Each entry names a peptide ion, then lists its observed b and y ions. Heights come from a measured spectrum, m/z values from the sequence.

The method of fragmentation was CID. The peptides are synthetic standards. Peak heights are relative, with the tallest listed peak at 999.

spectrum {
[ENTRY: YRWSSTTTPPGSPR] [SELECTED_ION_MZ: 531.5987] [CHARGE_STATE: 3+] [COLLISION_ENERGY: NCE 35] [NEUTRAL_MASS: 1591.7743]
160.5895 (1) "b(2)²⁺"
175.1190 (28) "y(1)"
180.1055 (4) "y(3)²⁺"
208.6162 (7) "y(4)²⁺"
257.1426 (42) "y(5)²⁺"
272.1717 (9) "y(2)"
297.1452 (3) "b(4)²⁺"
305.6690 (999) "y(6)²⁺"
320.1717 (4) "b(2)"
340.6612 (9) "b(5)²⁺"
356.1928 (88) "y(7)²⁺"
359.2037 (11) "y(3)"
391.1850 (23) "b(6)²⁺"
406.7167 (31) "y(8)²⁺"
416.2252 (29) "y(4)"
441.7089 (82) "b(7)²⁺"
457.2405 (19) "y(9)²⁺"
492.2327 (532) "b(8)²⁺"
506.2510 (22) "b(3)"
513.2780 (258) "y(5)"
540.7591 (24) "b(9)²⁺"
544.2725 (13) "y(11)²⁺"
589.2855 (9) "b(10)²⁺"
593.2831 (8) "b(4)"
610.3307 (514) "y(6)"
637.3122 (17) "y(12)²⁺"
680.3151 (8) "b(5)"
711.3784 (83) "y(7)"
715.3628 (17) "y(13)²⁺"
781.3628 (29) "b(6)"
812.4261 (8) "y(8)"
882.4105 (39) "b(7)"
913.4738 (1) "y(9)"
983.4581 (272) "b(8)"
1080.5109 (1) "b(9)"
}

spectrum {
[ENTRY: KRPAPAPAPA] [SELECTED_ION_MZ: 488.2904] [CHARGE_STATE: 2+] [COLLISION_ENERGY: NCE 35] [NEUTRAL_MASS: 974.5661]
187.1077 (712) "y(2)"
258.1448 (43) "y(3)"
275.6766 (34) "b(5)²⁺"
285.2033 (49) "b(2)"
311.1952 (108) "b(6)²⁺"
355.1976 (150) "y(4)"
359.7216 (125) "b(7)²⁺"
395.2401 (182) "b(8)²⁺"
424.2429 (6) "y(9)²⁺"
426.2347 (81) "y(5)"
443.7665 (218) "b(9)²⁺"
453.2932 (106) "b(4)"
523.2875 (16) "y(6)"
550.3460 (27) "b(5)"
594.3246 (25) "y(7)"
621.3831 (352) "b(6)"
691.3774 (100) "y(8)"
718.4359 (44) "b(7)"
789.4730 (999) "b(8)"
847.4785 (14) "y(9)"
}

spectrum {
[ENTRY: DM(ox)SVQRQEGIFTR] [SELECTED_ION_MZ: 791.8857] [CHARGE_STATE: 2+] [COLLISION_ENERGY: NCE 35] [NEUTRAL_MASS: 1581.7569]
263.0696 (3) "b(2)"
276.1666 (6) "y(2)"
350.1017 (3) "b(3)"
367.1685 (6) "b(6)²⁺"
423.2350 (29) "y(3)"
431.1978 (11) "b(7)²⁺"
449.1701 (2) "b(4)"
495.7191 (5) "b(8)²⁺"
503.7751 (7) "y(8)²⁺"
524.2299 (2) "b(9)²⁺"
536.3191 (9) "y(4)"
567.8044 (5) "y(9)²⁺"
577.2286 (4) "b(5)"
580.7719 (8) "b(10)²⁺"
593.3406 (174) "y(5)"
617.3386 (22) "y(10)²⁺"
654.3061 (6) "b(11)²⁺"
660.8546 (51) "y(11)²⁺"
722.3832 (18) "y(6)"
733.3298 (22) "b(6)"
734.3723 (999) "y(12)²⁺"
850.4418 (34) "y(7)"
861.3883 (12) "b(7)"
990.4309 (102) "b(8)"
1006.5428 (4) "y(8)"
1047.4524 (8) "b(9)"
1134.6014 (1) "y(9)"
1160.5365 (32) "b(10)"
1307.6049 (16) "b(11)"
1320.7019 (1) "y(11)"
1408.6526 (17) "b(12)"
}